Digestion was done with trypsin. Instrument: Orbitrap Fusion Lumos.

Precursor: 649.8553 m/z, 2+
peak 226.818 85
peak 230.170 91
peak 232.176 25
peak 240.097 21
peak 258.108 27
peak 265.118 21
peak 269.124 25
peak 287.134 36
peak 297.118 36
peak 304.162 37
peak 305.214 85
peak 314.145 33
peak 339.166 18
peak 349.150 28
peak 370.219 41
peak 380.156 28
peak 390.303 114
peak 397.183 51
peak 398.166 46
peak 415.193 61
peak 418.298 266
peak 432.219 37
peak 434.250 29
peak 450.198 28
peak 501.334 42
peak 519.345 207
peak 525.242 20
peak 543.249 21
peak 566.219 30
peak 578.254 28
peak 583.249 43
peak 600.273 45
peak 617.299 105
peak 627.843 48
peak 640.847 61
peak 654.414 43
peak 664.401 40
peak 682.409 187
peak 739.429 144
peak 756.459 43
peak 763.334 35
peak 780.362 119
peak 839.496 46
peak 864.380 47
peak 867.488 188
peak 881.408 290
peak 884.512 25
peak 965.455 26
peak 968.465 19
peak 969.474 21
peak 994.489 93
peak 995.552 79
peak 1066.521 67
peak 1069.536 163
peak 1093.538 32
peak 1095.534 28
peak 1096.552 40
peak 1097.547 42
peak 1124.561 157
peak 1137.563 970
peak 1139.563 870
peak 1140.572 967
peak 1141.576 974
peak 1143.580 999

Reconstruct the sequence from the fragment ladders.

At charge 2+, a precursor m/z of 649.8553 gives a neutral mass of 1297.696 Da.

y ladder as read from the C-terminus, with water plus a proton (19.018) as the base:
y2 304.162: +285.144 = a gap that could be E + R, or V + W
y3 432.219: +128.057 = Q
y5 617.299: +185.080 = a gap that could be A + N, or G + Q
y6 780.362: +163.063 = Y
y7 881.408: +101.046 = T
Gap between the last y ion and the whole peptide (MH+): 417.30 = L/I with the terminal +304.21

b-ion ladder, read starting at the N-terminus, from a single proton (1.007):
b1 418.298: +417.291 = L/I with the terminal +304.21
b2 519.345: +101.047 = T
b3 682.409: +163.064 = Y
b4 739.429: +57.020 = G
b5 867.488: +128.059 = Q
b6 995.552: +128.064 = Q
Subtracting water and the last b ion from MH+: 285.14 = a gap that could be E + R, or V + W

Together the steps give [TMTpro]-LTYGQQ<gap 285.144>, with each open stretch written as its mass. Any L could be I.

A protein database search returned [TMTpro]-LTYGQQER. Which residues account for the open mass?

Gap 285.144 -> ER (285.144)
The peptide's calculated mass is 1297.695 Da.

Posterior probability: 0.99
Explained peaks: 287.13: y2-NH3; 304.16: y2; 305.21: cleaved tag; 314.15: int(GQQ); 349.15: int(YGQ); 390.30: a1; 415.19: y3-NH3; 418.30: b1; 432.22: y3; 450.20: int(TYGQ); 501.33: b2-H2O; 519.35: b2; 543.25: y4-NH3; 600.27: y5-NH3; 617.30: y5; 640.85: prec-H2O 2+; 654.41: a3; 664.40: b3-H2O; 682.41: b3; 739.43: b4; 763.33: y6-NH3; 780.36: y6; 839.50: a5; 864.38: y7-NH3; 867.49: b5; 881.41: y7; 995.55: b6